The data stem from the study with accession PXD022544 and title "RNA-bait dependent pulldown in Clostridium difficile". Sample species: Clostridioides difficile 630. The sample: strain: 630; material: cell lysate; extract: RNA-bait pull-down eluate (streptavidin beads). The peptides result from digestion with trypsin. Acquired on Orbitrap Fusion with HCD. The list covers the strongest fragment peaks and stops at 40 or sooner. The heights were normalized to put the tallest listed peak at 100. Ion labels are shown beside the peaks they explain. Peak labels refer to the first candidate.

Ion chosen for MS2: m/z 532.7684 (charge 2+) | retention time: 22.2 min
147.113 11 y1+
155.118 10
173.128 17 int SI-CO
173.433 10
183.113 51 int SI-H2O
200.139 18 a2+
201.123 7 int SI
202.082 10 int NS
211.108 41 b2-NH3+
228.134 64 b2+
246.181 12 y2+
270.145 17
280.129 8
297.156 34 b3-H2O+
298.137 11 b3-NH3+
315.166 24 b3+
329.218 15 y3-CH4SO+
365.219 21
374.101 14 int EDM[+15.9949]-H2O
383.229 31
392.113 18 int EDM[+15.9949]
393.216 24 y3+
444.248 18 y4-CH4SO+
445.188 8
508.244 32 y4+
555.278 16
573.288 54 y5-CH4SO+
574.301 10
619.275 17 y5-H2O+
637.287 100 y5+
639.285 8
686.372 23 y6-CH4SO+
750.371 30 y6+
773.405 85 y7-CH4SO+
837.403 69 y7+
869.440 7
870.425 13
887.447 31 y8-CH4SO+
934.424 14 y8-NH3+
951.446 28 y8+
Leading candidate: LNSIEDM[+15.9949]VK
Probability: 0.99
Molecular formula: C44H77N11O17S | Error: +0.3 ppm | Explained intensity: 85% | Cleavages seen: 8 of 8 | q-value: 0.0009 | Protein's organism: Clostridioides difficile | Residues whose order the peaks leave open: none